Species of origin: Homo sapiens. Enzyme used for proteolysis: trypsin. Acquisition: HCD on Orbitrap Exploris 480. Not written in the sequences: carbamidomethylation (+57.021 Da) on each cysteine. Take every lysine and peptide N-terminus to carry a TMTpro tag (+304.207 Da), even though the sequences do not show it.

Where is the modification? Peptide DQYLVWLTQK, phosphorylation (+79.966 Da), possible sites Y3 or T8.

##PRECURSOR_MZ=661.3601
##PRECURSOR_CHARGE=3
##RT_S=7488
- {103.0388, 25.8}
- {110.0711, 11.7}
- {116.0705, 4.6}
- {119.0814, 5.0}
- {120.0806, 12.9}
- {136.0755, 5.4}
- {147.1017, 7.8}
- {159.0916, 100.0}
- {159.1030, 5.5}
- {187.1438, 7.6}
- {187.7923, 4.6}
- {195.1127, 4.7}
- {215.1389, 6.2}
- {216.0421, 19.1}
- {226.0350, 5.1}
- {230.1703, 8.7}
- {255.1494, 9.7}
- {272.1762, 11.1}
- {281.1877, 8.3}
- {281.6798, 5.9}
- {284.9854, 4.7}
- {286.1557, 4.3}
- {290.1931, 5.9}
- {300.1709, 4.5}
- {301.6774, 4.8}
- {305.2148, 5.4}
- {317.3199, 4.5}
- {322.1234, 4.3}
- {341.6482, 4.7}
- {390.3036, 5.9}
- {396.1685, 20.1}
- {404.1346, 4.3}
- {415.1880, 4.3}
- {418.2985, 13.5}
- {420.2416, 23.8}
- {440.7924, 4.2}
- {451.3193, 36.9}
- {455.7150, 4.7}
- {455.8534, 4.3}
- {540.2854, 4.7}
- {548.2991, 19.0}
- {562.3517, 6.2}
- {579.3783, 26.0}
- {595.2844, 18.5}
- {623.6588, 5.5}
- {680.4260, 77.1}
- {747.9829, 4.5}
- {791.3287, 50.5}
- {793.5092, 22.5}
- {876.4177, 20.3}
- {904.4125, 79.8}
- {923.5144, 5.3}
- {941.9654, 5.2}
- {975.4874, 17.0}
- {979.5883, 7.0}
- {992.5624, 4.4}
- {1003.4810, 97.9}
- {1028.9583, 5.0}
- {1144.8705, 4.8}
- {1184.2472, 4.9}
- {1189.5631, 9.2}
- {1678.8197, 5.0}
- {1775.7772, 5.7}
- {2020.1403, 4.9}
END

The ion evidence from y(3) at 680.4260, b(4) at 904.4125 and b(5) at 1003.4810 matches a modified Y3 and not a modification on T8. Site assignment: Y3 (DQY(ph)LVWLTQK).

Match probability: 99%
Peaks accounted for:
* 451.32 = y(1)
* 579.38 = y(2)
* 290.19 = y(2)++
* 680.43 = y(3)
* 793.51 = y(4)
* 979.59 = y(5)
* 420.24 = b(1)
* 548.30 = b(2)
* 791.33 = b(3)
* 904.41 = b(4)
* 1003.48 = b(5)
* 1189.56 = b(6)
* 562.35 = y(2)-NH3
* 281.68 = y(2)-NH3++
* 876.42 = a(4)
* 975.49 = a(5)
* 187.14 = internal-LT-CO
* 215.14 = internal-LT
* 272.18 = internal-WL-CO
* 286.16 = internal-VW
* 300.17 = internal-WL
* 136.08 = imm(Y)
* 159.09 = imm(W)
* 216.04 = imm(Y(ph))
* 305.21 = tag ion